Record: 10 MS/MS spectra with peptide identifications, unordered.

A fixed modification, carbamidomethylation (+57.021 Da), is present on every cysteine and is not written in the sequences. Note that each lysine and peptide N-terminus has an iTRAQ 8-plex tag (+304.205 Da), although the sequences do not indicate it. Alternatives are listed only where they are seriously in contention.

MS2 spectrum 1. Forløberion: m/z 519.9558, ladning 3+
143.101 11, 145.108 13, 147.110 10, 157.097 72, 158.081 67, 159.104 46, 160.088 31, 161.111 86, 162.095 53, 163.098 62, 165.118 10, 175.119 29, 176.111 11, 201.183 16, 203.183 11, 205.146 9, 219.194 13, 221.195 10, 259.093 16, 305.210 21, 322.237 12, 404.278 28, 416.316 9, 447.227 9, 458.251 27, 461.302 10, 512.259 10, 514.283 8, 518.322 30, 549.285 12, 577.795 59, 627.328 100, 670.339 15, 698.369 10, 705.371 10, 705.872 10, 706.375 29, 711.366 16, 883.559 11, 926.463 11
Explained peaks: 175.119 = y1 | 305.210 = intact tag | 404.278 = b1 | 458.251 = y3 | 461.302 = b2 | 512.259 = y8-NH3^2 | 514.283 = prec-NH3^3 | 518.322 = b3 | 549.285 = y9^2 | 577.795 = y10^2 | 711.366 = y5-NH3 | 926.463 = y7-NH3
Candidate: VGGPSQNRPWR
Probability: 0.99
Theoretical neutral mass: 1556.8479 Da; Precursor mass error: -1.5 ppm; Backbone bonds with an ion: 5 of 10

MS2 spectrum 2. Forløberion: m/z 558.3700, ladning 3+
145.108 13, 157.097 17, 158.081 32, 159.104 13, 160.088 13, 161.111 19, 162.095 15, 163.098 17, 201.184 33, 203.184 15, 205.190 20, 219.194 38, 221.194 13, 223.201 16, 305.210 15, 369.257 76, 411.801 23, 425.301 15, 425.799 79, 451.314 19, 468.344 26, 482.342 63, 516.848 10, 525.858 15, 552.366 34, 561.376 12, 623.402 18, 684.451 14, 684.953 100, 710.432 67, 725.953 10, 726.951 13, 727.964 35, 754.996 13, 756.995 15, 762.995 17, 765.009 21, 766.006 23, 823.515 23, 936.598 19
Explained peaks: 305.210 = intact tag | 369.257 = b1^2 | 425.799 = b2^2 | 451.314 = y1 | 482.342 = b3^2 | 516.848 = b4-H2O^2 | 525.858 = b4^2 | 552.366 = y2 | 561.376 = b5^2 | 623.402 = y3 | 710.432 = y4 | 823.515 = y5 | 936.598 = y6
Candidate: KLISATK
Probability: 0.99
Theoretical neutral mass: 1672.1015 Da; Precursor mass error: -8.0 ppm; Backbone bonds with an ion: 6 of 6

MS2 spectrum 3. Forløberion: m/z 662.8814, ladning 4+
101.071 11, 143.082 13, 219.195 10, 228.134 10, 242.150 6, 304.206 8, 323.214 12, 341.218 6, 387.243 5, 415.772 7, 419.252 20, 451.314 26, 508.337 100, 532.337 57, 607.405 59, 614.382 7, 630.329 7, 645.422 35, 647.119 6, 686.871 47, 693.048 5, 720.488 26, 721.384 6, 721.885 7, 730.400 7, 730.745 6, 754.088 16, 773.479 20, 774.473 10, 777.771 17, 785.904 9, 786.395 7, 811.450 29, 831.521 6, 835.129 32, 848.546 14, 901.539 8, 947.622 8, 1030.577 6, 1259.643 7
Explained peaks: 101.071 = immonium Q | 228.134 = int. NL | 242.150 = int. LQ | 304.206 = y3^2 | 341.218 = int. IVQ | 419.252 = b1 | 451.314 = y1 | 508.337 = y2 | 532.337 = b2 | 607.405 = y3 | 645.422 = b3 | 720.488 = y4 | 773.479 = b4 | 831.521 = y5-NH3 | 848.546 = y5 | 901.539 = b5 | 947.622 = y6 | 1030.577 = b6 | 1259.643 = b8
Candidate: NILQQEDNLSEIVQLVGK
Probability: 0.99
Theoretical neutral mass: 2647.5006 Da; Precursor mass error: -1.6 ppm; Backbone bonds with an ion: 13 of 17

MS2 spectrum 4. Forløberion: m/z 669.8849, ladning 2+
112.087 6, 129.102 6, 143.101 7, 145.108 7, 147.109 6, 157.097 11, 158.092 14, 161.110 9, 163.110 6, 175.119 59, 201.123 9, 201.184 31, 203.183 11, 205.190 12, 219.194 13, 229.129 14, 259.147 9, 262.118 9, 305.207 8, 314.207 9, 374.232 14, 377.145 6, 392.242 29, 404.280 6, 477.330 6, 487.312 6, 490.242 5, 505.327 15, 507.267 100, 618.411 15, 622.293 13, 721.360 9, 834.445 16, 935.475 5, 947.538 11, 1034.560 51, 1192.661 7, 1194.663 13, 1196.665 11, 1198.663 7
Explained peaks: 112.087 = immonium R-NH3 | 158.092 = y1-NH3 | 175.119 = y1 | 229.129 = y2-NH3 | 262.118 = int. GGF | 377.145 = int. DGGF | 392.242 = b1 | 477.330 = a2 | 487.312 = b2-H2O | 490.242 = y5-NH3 | 505.327 = b2 | 507.267 = y5 | 618.411 = b3 | 622.293 = y6 | 721.360 = y7 | 834.445 = y8 | 947.538 = y9
Candidate: SLLVDGGFAR
Probability: 0.99
Theoretical neutral mass: 1337.7610 Da; Precursor mass error: -4.3 ppm; Backbone bonds with an ion: 6 of 9

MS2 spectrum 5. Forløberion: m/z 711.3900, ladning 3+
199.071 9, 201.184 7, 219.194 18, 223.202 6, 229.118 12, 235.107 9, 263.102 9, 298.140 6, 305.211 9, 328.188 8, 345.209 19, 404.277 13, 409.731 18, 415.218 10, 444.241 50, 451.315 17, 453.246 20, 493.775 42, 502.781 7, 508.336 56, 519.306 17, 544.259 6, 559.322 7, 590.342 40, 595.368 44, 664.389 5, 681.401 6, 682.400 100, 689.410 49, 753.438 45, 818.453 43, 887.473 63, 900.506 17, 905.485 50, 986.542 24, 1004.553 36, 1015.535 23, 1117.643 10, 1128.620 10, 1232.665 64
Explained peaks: 229.118 = int. VE | 235.107 = int. DF-CO | 263.102 = int. DF | 305.211 = intact tag | 328.188 = int. VLD | 404.277 = b1 | 415.218 = int. VESV | 451.315 = y1 | 508.336 = y2 | 519.306 = b2 | 590.342 = b3 | 595.368 = y3 | 664.389 = y4-H2O | 682.400 = y4 | 689.410 = b4 | 753.438 = y5 | 818.453 = b5 | 887.473 = b6-H2O | 900.506 = y6 | 905.485 = b6 | 986.542 = b7-H2O | 1004.553 = b7 | 1015.535 = y7 | 1117.643 = b8 | 1128.620 = y8 | 1232.665 = b9
Candidate: VDAVESVLDFASSGK
Probability: 0.99
Theoretical neutral mass: 2131.1622 Da; Precursor mass error: -6.6 ppm; Backbone bonds with an ion: 14 of 14

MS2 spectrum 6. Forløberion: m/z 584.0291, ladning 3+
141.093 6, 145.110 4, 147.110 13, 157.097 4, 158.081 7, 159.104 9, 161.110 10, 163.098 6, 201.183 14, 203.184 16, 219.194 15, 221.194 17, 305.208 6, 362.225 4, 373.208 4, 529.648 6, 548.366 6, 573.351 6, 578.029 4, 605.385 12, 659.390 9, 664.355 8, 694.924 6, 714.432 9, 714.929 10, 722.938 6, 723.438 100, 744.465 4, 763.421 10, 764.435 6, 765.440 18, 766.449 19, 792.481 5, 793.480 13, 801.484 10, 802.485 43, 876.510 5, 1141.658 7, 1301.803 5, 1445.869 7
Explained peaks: 305.208 = intact tag | 362.225 = b1 | 548.366 = y2 | 573.351 = b8^2 | 578.029 = prec-H2O^3 | 605.385 = y3 | 664.355 = b4 | 694.924 = y10^2 | 744.465 = y4-NH3 | 763.421 = b5 | 876.510 = b6 | 1301.803 = y9
Candidate: GSNTVLLRGPK
Probability: 0.90
Theoretical neutral mass: 1749.0722 Da; Precursor mass error: -3.9 ppm; Backbone bonds with an ion: 7 of 10

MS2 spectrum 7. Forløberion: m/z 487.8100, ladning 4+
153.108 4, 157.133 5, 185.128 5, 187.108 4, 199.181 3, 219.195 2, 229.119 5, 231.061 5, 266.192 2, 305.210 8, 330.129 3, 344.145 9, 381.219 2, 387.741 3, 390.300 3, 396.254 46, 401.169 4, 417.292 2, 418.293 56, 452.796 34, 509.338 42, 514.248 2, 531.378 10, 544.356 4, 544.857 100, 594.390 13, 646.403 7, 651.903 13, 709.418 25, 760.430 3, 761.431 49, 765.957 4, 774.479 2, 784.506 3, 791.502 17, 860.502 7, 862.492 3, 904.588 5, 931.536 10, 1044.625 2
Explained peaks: 157.133 = int. AI-CO | 185.128 = int. AI | 229.119 = int. ID | 231.061 = int. DD | 305.210 = intact tag | 330.129 = int. DDV | 344.145 = int. IDD | 387.741 = y4-NH3^2 | 390.300 = a1 | 396.254 = y4^2 | 418.293 = b1 | 452.796 = y5^2 | 509.338 = y6^2 | 531.378 = b2 | 544.857 = y7^2 | 594.390 = y8^2 | 646.403 = b3 | 651.903 = y9^2 | 709.418 = y10^2 | 761.431 = b4 | 765.957 = y11^2 | 774.479 = y4-NH3 | 791.502 = y4 | 860.502 = b5 | 904.588 = y5 | 931.536 = b6 | 1044.625 = b7
Candidate: IIDDVAILPSKR
Probability: 0.99
Theoretical neutral mass: 1947.1978 Da; Precursor mass error: +6.7 ppm; Backbone bonds with an ion: 8 of 11

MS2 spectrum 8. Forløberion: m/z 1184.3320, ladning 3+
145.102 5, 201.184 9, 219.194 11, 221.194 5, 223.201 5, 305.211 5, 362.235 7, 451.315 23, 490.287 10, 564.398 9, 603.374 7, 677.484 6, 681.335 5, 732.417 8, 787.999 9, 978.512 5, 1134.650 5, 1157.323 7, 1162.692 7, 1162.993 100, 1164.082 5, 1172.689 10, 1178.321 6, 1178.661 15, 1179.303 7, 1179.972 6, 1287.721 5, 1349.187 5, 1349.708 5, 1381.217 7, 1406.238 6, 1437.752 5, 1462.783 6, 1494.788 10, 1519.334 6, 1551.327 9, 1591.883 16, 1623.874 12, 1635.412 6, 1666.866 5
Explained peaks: 305.211 = intact tag | 362.235 = b1 | 451.315 = y1 | 490.287 = b2 | 564.398 = y2 | 603.374 = b3 | 677.484 = y3 | 732.417 = b4 | 787.999 = y12^2 | 978.512 = b6 | 1162.993 = prec-CH4SO^3 | 1172.689 = y20^2 | 1178.321 = prec-H2O^3 | 1178.661 = prec-NH3^3 | 1381.217 = b24^2 | 1437.752 = b25^2
Candidate: GQIEM(+15.99)VNDTALIQAGDRVTASQAALLLK
Probability: 0.90
Theoretical neutral mass: 3549.9650 Da; Precursor mass error: +2.6 ppm; Backbone bonds with an ion: 11 of 27

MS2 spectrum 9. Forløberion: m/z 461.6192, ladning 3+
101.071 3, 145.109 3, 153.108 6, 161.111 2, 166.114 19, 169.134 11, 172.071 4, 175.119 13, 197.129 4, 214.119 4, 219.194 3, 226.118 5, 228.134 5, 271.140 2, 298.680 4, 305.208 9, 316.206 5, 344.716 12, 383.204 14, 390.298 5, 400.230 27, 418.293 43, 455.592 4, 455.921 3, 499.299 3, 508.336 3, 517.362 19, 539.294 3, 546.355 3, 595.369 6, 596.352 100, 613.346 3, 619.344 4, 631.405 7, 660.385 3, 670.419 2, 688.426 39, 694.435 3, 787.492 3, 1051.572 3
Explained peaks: 101.071 = immonium Q | 169.134 = int. VP-CO | 172.071 = int. NG | 175.119 = y1 | 197.129 = int. VP | 214.119 = int. VN | 226.118 = int. PQ | 271.140 = int. VNG | 298.680 = y5^2 | 383.204 = y3-NH3 | 390.298 = a1 | 400.230 = y3 | 418.293 = b1 | 499.299 = y4 | 517.362 = b2 | 596.352 = y5 | 631.405 = b3 | 670.419 = b4-H2O | 688.426 = b4 | 787.492 = b5
Candidate: LVNGVPVPQR
Probability: 0.99
Theoretical neutral mass: 1381.8348 Da; Precursor mass error: +0.7 ppm; Backbone bonds with an ion: 8 of 9

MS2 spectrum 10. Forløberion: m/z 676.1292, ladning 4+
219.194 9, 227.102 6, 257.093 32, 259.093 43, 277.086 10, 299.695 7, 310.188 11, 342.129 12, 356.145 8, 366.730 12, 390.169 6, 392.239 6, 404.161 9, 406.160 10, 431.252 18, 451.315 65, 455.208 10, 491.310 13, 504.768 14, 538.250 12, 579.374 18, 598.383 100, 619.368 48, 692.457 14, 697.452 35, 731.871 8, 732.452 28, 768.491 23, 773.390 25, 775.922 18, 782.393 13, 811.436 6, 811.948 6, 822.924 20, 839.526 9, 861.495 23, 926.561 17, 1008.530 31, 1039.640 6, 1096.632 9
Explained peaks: 227.102 = int. PE | 277.086 = int. EM(+15.99) | 299.695 = y2^2 | 342.129 = int. PED | 390.169 = int. IEM(+15.99) | 392.239 = b1 | 451.315 = y1 | 455.208 = int. PEDL | 491.310 = b2 | 598.383 = y2 | 619.368 = b3 | 697.452 = y3 | 732.452 = b4 | 768.491 = y4 | 839.526 = y5 | 861.495 = b5 | 926.561 = y6 | 1008.530 = b6 | 1039.640 = y7
Candidate: SVQIEM(+15.99)PEDLTVISAAVFK
Probability: 0.99
Theoretical neutral mass: 2700.4869 Da; Precursor mass error: +0.3 ppm; Backbone bonds with an ion: 13 of 18

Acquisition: Species of origin: Phaeodactylum tricornutum. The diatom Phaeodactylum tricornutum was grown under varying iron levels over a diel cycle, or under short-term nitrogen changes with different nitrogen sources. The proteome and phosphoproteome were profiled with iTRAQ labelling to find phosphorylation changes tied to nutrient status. The protease used was trypsin. The instrument was LTQ Orbitrap Velos.